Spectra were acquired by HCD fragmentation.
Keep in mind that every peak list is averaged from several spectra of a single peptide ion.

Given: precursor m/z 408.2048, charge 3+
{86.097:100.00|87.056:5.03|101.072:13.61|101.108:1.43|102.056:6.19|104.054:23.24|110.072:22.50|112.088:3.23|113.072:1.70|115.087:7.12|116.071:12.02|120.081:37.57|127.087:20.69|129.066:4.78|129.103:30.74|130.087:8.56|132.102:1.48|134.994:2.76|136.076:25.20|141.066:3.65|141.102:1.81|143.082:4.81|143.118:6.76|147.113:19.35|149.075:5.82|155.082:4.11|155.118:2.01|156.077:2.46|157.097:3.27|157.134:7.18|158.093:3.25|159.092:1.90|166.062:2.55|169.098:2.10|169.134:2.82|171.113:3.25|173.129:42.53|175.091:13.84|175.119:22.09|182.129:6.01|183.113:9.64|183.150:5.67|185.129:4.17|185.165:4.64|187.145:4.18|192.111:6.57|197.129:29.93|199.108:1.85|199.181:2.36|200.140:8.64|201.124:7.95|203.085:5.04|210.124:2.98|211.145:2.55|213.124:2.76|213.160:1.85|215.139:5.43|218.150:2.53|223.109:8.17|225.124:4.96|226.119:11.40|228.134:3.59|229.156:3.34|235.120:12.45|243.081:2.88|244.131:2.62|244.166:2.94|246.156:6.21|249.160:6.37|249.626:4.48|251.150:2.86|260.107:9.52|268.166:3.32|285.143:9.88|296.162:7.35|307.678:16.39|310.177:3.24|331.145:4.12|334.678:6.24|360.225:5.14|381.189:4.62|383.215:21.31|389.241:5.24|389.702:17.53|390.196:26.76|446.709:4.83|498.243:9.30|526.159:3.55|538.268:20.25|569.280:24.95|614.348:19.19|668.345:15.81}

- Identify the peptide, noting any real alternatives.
  E(-18.01)LAMQVADHAR (0.99)

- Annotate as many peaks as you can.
  86.097 = immonium L/I | 101.072 = immonium Q | 104.054 = immonium M | 110.072 = immonium H | 112.088 = immonium R-NH3 | 143.118 = internal VA-CO | 157.134 = internal LA-CO | 158.093 = y1-NH3+ | 171.113 = internal VA | 175.091 = internal AM-CO | 175.119 = y1+ | 185.129 = internal LA | 192.111 = y3++ | 197.129 = a2+ | 200.140 = internal QV-CO | 203.085 = internal AM | 225.124 = b2+ | 228.134 = internal QV | 246.156 = y2+ | 249.626 = y4++ | 260.107 = internal MQ | 268.166 = a3+ | 285.143 = y5++ | 296.162 = b3+ | 331.145 = internal AMQ | 334.678 = y6++ | 383.215 = y3+ | 389.702 = y7-H2O++ | 390.196 = y7-NH3++ | 498.243 = y4+ | 569.280 = y5+ | 668.345 = y6+

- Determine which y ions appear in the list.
  y1, y2, y3, y4, y5 and y6.

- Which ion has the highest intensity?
  The peak at m/z 86.097 is assigned to immonium L/I, which represents the immonium ion of leucine or isoleucine.